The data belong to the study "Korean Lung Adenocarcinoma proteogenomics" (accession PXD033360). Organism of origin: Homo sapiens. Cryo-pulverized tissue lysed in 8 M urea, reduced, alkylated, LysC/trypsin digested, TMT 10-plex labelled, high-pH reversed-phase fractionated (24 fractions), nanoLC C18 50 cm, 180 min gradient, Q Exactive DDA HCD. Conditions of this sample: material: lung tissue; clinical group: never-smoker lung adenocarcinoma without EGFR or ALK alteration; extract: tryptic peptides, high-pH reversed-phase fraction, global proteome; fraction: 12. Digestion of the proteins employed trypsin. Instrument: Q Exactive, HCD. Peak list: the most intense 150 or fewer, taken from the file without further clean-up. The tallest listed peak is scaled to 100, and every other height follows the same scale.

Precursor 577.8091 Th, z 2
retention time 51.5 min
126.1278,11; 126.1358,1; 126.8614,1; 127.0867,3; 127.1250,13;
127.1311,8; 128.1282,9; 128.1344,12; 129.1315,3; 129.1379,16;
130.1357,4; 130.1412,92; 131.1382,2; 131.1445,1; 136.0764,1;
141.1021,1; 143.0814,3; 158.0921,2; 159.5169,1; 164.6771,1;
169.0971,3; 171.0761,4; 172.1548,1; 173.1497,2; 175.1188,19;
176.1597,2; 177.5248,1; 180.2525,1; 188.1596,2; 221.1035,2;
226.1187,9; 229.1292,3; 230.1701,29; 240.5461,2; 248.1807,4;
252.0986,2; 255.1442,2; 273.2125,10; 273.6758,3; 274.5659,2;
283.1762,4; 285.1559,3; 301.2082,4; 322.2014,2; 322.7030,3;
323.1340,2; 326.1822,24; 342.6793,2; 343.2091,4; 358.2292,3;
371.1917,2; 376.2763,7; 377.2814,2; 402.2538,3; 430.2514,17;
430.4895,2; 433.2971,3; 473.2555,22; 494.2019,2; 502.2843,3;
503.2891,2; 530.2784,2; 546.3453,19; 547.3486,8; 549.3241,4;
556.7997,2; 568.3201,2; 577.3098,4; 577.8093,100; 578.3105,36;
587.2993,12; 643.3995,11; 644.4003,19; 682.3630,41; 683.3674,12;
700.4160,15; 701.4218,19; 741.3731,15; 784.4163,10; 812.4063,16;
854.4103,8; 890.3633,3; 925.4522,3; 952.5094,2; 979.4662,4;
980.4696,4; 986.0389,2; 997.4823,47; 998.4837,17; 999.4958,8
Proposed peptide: (tmt)-AGDGGPGAPAR
Assignment confidence: very strong, 99%
Chemical formula: C45[13C]4H80N15[15N]O16 | Theoretical neutral mass: 1153.6043 Da | Matched intensity: 66% | Protein: Sorting nexin-18 (SNX18, Q96RF0) | Position in protein: 67-77 | Order not fixed by the main ion series: P6-G7, P9-A10
Fragment ions: tag reporter 126.1278, tag reporter 126.1358, tag reporter 127.1250, tag reporter 127.1311, tag reporter 128.1282, tag reporter 128.1344, tag reporter 129.1315, tag reporter 129.1379, tag reporter 130.1357, tag reporter 130.1412, tag reporter 131.1382, tag reporter 131.1445, y1-NH3 158.0921, y1 175.1188, internal PGA 226.1187, y2-NH3 229.1292, tag ion 230.1701, a1 273.2125, b1 301.2082, y3-NH3 326.1822, y3 343.2091, b2 358.2292, b3 473.2555, a4 502.2843, b4 530.2784, y6 568.3201, p^2 577.8093, p^2 iso1 578.3105, b5 587.2993, y8 682.3630, y8 iso1 683.3674, b7 741.3731, a8 784.4163, b8 812.4063, y10 854.4103